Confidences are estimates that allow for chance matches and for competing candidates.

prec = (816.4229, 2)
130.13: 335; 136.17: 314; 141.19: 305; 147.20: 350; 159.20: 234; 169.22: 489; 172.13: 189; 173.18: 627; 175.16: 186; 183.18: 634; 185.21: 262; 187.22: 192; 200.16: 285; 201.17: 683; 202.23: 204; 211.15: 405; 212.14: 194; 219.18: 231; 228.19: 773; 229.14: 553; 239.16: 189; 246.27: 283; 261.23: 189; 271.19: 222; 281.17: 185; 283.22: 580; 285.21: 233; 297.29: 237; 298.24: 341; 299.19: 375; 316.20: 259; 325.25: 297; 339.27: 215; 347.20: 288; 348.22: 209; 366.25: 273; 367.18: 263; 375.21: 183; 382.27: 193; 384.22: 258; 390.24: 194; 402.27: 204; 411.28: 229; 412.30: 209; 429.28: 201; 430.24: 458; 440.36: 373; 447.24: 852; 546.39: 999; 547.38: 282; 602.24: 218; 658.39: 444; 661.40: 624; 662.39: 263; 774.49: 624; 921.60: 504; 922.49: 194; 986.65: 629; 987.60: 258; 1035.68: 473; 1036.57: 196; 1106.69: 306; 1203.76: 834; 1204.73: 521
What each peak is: y6 (546.39); y5 (447.24); y12 (1203.76); b2 (228.19); y7 (661.40); y8 (774.49); y12 M+1 (1204.73); y9 (921.60); y10 (1035.68); b2-NH3 (211.15); y1 (147.20); y11 (1106.69); b4-NH3 (325.25); a2 (200.16); y2 (246.27); y6 M+1 (547.38); y7 M+1 (662.39); y3-NH3 (316.20); b3 (285.21); b5-H2O (411.28); b5 (429.28); y10 M+1 (1036.57); y4 (390.24); y9 M+1 (922.49)
Candidates:
1) LNGGSPANFLDVGGSVK [firm]
Modifications: none; Chemical formula: C71H114N20O24; Monoisotopic mass: 1630.8315 Da; Intensity explained: 45%; Bond coverage: 13 of 16; Protein: Succinate--CoA ligase [GDP-forming] subunit beta, mitochondrial (LOC725169, A0A7M7L8V2); Protein's organism: Apis mellifera; Neutral mass: 1630.831 Da

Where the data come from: The sample under study is from Apis mellifera. Sample conditions: material: hemocytes; extract: cell-surface tryptic shaving peptides. Digested with trypsin. These are HCD spectra acquired on Orbitrap Exploris 240. Fragment masses are of low resolution, good to about 0.5 m/z.